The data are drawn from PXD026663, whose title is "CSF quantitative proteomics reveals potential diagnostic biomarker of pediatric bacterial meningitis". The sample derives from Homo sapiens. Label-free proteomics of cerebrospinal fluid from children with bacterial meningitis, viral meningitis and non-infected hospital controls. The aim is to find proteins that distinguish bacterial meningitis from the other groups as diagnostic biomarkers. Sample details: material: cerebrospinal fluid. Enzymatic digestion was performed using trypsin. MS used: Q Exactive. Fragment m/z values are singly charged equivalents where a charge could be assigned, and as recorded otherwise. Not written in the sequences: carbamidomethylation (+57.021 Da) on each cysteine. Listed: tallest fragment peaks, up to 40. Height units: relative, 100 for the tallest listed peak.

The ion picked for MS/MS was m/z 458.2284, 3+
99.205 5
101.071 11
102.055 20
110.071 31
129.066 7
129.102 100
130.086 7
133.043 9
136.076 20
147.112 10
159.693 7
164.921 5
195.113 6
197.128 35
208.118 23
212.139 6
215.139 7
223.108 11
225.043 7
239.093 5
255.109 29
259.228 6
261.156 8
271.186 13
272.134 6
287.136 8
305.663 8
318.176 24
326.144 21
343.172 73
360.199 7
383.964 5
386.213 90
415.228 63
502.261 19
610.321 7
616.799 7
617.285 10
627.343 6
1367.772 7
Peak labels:
  101.071 immonium Q
  102.055 a1
  129.102 y1-H2O
  130.086 y1-NH3
  147.112 y1
  208.118 y4++
  215.139 a2
  261.156 y2
  305.663 b5-H2O++
  318.176 y3
  415.228 y4
  502.261 y5
  610.321 b5-H2O
  617.285 y6
Suggested sequence: ELKEQQDSPGNK, confident, 99%
Modifications: none
Formula: C56H93N17O23
Share of listed intensity explained: 42%
Cleavages seen: 6 of 11
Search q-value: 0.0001
Precursor neutral mass: 1371.663 Da
Order not shown by the fragments: E1-Q6